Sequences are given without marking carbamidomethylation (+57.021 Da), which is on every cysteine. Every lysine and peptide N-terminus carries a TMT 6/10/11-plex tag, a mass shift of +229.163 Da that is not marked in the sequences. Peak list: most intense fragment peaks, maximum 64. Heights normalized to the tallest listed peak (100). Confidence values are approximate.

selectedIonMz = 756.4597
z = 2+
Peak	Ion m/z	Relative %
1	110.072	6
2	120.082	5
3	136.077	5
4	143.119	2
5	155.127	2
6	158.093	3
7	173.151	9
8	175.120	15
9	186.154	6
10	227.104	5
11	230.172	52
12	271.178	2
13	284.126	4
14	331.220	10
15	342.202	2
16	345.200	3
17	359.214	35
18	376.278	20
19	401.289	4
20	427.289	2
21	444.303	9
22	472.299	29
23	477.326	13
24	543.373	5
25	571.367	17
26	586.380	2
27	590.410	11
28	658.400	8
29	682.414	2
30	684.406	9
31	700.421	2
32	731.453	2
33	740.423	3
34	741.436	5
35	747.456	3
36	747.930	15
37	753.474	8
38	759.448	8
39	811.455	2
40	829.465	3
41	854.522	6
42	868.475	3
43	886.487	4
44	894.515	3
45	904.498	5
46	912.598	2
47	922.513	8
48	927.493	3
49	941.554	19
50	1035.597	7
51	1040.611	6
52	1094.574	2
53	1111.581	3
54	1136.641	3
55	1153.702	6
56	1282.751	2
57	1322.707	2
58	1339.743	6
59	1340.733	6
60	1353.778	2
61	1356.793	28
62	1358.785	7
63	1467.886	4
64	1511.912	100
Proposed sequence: ELVSTYLTK
Confidence: very high
Modified residues: only the fixed ones; Elemental formula: C64[13C]8H120N12[15N]2O20; Theoretical neutral mass: 1510.9012 Da; Precursor mass error: +2.4 ppm; Explained intensity: 68%; Backbone bonds with an ion: 8 of 8; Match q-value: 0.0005; Protein: Response regulator (H16_B1785, Q0K0A7); Protein's organism: Cupriavidus necator; Precursor neutral mass: 1510.905 Da; Residues whose order the peaks leave open: none
Identified fragments:
1511.912 → parent
230.172 → whole tag
359.214 → b1
472.299 → b2
376.278 → y1
941.554 → y6
571.367 → b3
477.326 → y2
590.410 → y3
331.220 → a1
444.303 → a2
658.400 → b4
753.474 → y4
759.448 → b5
922.513 → b6
1035.597 → b7
854.522 → y5
1153.702 → y8
741.436 → b5-18
136.077 → immonium Y
543.373 → a3
904.498 → b6-18
894.515 → a6
747.456 → parent-18^2
1136.641 → b8
731.453 → a5

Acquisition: The sample was prepared from Cupriavidus necator H16. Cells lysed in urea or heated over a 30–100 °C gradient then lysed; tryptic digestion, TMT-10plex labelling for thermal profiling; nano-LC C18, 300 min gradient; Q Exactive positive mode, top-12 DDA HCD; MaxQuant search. The sample: strain: H16; material: cells. Protein cleavage by trypsin. The instrument in this experiment was Q Exactive. Fragments with a clear isotope pattern were recalculated as singly charged ions.